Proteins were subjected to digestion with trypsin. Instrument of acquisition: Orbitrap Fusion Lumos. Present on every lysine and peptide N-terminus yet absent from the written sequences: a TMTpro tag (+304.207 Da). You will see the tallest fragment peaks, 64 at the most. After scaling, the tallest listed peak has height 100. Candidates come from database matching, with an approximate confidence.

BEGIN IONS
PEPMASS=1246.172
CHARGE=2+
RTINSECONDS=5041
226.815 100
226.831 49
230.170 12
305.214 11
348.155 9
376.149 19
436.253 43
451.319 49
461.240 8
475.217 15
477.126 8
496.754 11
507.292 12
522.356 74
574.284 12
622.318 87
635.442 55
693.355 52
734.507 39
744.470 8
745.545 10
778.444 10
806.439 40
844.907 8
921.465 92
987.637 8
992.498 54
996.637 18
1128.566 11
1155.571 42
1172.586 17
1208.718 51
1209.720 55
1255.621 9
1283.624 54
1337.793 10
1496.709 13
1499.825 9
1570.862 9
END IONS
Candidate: MADAIDAYQPDYVVLAK (0.99)
Molecular formula: C101[13C]14H181N21[15N]4O33S | Bond coverage: 14 of 16 | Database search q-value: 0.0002 | Measured neutral mass: 2490.329 Da | Order taken from the database: P10-D11, Y12-V13
Explained peaks:
451.319: y1 +K
522.356: y2 +A
635.442: y3 +L
734.507: y4 +V
996.637: y6 +YV
1208.718: y8 +PD
1499.825: y10 +YQ
1570.862: y11 +A
436.253: b1 +M
507.292: b2 +A
622.318: b3 +D
693.355: b4 +A
806.439: b5 +I
921.465: b6 +D
992.498: b7 +A
1155.571: b8 +Y
1283.624: b9 +Q
778.444: a5
1255.621: a9
376.149: int PDY
475.217: int PDYV
574.284: int PDYVV
305.214: intact tag
1209.720: y8 isotope